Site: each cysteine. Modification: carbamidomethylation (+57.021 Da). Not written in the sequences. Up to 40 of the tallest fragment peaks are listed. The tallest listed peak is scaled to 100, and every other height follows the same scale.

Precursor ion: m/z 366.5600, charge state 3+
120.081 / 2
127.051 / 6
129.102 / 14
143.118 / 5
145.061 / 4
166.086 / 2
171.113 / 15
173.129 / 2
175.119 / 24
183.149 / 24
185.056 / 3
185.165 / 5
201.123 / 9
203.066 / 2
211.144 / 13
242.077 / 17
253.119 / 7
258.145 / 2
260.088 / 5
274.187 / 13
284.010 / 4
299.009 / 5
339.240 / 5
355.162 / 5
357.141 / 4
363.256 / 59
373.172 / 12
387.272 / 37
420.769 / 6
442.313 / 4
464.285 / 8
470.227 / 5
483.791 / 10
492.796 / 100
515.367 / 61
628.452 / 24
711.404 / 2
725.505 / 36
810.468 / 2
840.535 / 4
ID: IGSDPLKLVR
Match probability: 0.99
Close rivals: none
Modified residues: none
Formula: C49H88N14O14
Explained intensity: 90%
Cleavages seen: 9 of 9
Protein: Triadin (TRDN, Q13061)
Position in protein: 84-93
Neutral mass: 1096.658 Da
Order not shown by the fragments: none
Annotated peaks:
492.80: y9(2+)
515.37: y4
363.26: y6(2+)
387.27: y3
725.51: y6
175.12: y1
183.15: int(PL-CO)
628.45: y5
242.08: int(GSD-H2O)
171.11: b2
211.14: int(PL)
274.19: y2
373.17: b4
483.79: y9-H2O(2+)
464.29: y8(2+)
420.77: y7(2+)
127.05: int(GS-H2O)
355.16: b4-H2O
339.24: int(PLK)
260.09: int(GSD)
143.12: a2
470.23: b5
145.06: int(GS)
840.54: y7
357.14: int(GSDP)
185.06: int(SD-H2O)
258.15: b3
711.40: b7
203.07: int(SD)

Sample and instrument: The sample was sourced from Homo sapiens. The proteins underwent trypsin digestion. Frag. method: HCD.